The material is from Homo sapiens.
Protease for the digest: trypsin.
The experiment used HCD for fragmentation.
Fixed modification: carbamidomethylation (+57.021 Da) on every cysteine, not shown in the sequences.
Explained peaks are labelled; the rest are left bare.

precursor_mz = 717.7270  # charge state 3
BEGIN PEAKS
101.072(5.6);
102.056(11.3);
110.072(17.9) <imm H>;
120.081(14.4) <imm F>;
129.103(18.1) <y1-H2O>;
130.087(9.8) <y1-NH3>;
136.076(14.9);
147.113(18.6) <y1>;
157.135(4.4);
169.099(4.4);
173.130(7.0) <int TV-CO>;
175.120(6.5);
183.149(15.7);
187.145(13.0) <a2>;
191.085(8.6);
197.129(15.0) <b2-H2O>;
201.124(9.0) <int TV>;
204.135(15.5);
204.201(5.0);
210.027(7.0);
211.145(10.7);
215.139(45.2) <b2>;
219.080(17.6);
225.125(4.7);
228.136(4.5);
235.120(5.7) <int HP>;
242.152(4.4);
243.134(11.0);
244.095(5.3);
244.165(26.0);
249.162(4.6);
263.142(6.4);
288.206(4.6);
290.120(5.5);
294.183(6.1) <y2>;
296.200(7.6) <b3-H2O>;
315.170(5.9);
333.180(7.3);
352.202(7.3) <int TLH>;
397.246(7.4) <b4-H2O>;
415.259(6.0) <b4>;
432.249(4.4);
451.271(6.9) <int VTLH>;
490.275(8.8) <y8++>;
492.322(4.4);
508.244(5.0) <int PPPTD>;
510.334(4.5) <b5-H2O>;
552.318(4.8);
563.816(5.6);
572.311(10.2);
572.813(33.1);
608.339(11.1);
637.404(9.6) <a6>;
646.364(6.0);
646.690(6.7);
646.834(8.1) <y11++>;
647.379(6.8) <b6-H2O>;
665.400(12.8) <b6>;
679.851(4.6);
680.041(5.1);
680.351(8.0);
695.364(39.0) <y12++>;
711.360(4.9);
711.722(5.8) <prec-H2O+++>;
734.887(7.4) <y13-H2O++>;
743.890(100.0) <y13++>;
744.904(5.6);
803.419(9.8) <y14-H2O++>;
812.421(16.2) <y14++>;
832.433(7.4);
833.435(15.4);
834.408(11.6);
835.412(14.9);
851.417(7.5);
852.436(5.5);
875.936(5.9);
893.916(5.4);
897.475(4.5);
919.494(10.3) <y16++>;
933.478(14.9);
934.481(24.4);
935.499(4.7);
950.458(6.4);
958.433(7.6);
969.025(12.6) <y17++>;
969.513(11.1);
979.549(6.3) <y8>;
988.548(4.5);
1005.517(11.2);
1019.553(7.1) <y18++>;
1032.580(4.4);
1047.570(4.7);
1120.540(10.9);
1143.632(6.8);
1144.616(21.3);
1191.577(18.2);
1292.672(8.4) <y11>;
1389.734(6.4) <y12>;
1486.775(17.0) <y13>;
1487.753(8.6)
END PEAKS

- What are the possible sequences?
  LTVTLHPPPTDSTLRPMFK (confident)

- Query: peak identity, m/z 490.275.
  The peak at m/z 490.275 comes from y8++, that is, the last 8 residues (STLRPMFK), charge 2+.

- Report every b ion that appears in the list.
  b2, b4 and b6.

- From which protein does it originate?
  Titin (TTN, Q8WZ42), residues 32707 to 32725.